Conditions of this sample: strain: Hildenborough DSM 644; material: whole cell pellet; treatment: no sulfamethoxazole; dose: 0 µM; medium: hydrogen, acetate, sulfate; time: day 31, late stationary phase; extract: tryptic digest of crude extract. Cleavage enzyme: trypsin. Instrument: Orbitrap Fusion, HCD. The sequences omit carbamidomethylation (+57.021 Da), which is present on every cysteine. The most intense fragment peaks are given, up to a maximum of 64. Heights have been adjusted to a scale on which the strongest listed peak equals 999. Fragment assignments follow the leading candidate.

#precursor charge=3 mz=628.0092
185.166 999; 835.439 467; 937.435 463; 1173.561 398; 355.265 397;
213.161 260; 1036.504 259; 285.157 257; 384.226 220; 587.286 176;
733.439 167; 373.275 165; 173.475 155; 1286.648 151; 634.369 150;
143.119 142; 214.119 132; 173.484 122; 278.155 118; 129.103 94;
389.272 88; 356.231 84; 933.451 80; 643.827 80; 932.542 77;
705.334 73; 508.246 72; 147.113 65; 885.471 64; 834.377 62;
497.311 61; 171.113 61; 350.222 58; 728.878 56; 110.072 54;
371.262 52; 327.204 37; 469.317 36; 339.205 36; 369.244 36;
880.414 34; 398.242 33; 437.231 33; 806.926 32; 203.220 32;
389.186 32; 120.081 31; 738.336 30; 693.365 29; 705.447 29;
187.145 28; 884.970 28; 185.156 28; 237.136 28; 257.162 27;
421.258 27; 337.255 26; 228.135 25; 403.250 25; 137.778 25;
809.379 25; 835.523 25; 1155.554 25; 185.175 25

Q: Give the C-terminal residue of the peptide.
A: Lysine, i.e. K.

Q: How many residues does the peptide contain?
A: It contains 19 residues.

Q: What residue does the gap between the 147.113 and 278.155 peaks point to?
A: A gap of 131.042 fits methionine (M), residue mass 131.040.

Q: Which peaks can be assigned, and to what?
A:
- 147.113: y1
- 278.155: y2
- 508.246: y4
- 738.336: y6
- 809.379: y7
- 880.414: y8
- 937.435: y9
- 1036.504: y10
- 1173.561: y11
- 587.286: y11^2+
- 1286.648: y12
- 643.827: y12^2+
- 693.365: y13^2+
- 728.878: y14^2+
- 806.926: y16^2+
- 835.439: y17^2+
- 884.970: y18^2+
- 213.161: b2
- 327.204: b4
- 497.311: b6
- 129.103: y1-H2O
- 389.186: y3-H2O
- 1155.554: y11-H2O
- 185.166: a2
- 469.317: a6
- 143.119: int. VA-CO
- 171.113: int. VA
- 214.119: int. VGG
- 228.135: int. GVA
- 237.136: int. HV
- 285.157: int. GGVA
- 350.222: int. VIH
- 421.258: int. AVIH
- 110.072: immonium H

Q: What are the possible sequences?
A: {"LVGGVAVIHVGAATETEMK": "99%"}

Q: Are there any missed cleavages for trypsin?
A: Missed sites: 0.

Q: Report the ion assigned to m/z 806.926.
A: m/z 806.926 is identified as y16^2+, representing the last 16 residues (GVAVIHVGAATETEMK), charge 2+.

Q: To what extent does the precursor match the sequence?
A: The calculated m/z is 628.0083, so the error is +1.5 ppm.